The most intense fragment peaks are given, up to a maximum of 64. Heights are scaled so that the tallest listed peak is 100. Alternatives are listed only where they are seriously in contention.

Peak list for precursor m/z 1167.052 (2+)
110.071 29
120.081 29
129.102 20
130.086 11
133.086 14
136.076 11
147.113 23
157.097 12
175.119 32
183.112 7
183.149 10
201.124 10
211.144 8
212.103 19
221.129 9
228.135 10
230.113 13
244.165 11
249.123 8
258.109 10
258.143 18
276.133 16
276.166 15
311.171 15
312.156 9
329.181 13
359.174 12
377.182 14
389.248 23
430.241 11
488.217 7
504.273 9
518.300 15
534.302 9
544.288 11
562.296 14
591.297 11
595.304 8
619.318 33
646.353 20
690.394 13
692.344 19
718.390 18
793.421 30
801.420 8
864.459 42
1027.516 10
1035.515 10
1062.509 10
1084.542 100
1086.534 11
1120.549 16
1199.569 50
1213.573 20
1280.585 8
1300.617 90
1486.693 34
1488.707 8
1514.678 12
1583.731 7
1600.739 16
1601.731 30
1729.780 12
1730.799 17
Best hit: VGATFQENWTDGYAFQELTR
Estimated probability: 90%
Modifications: none
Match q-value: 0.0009
Order not fixed by the main ion series: V1-G2, F5-Q6, Q16-E17
Matched peaks: imm F 120.081 | a2 129.102 | imm Y 136.076 | b2 157.097 | y1 175.119 | internal GAT-H2O 212.103 | internal TF-CO 221.129 | b3 228.135 | internal GAT 230.113 | internal TF 249.123 | internal QE 258.109 | internal FQ 276.133 | y2 276.166 | b4-H2O 311.171 | b4 329.181 | internal TFQ-H2O 359.174 | internal TFQ 377.182 | y3 389.248 | y5 646.353 | y6 793.421 | y7 864.459 | y8 1027.516 | y9 1084.542 | y10 1199.569 | y11 1300.617 | y12 1486.693 | y13 1600.739 | y13 isotope 1601.731 | y14 1729.780

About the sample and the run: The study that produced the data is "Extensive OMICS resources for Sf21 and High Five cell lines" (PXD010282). The study covers Spodoptera frugiperda and Trichoplusia ni. Sample conditions: strain: Sf21; material: cells; extract: tryptic peptides, high pH reversed-phase prefractionated; method: MaxQuant Andromeda peak list, HCD FTMS. Digestion: trypsin. The software merged each recognised isotope cluster into one peak at charge 1.